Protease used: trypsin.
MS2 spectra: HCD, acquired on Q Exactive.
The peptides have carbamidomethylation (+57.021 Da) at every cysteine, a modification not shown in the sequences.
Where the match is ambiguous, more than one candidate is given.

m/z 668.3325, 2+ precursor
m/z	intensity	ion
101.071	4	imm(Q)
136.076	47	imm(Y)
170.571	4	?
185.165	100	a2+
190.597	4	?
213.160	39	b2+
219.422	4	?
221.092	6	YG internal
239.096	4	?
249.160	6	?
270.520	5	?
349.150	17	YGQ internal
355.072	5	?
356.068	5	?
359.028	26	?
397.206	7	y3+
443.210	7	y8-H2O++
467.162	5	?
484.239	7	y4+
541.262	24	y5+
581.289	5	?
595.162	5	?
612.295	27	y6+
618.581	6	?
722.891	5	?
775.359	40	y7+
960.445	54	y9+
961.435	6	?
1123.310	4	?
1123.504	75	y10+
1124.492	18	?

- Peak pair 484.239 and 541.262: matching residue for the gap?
  The separation is 57.023, consistent with glycine (G) at residue mass 57.021.

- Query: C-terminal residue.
  Lysine, written K.

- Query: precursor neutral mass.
  Using (m/z − 1.00728) × 2, the mass is 1334.650 Da.

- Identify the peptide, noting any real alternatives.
  VIYGQYAGSSYK (confidence 99%)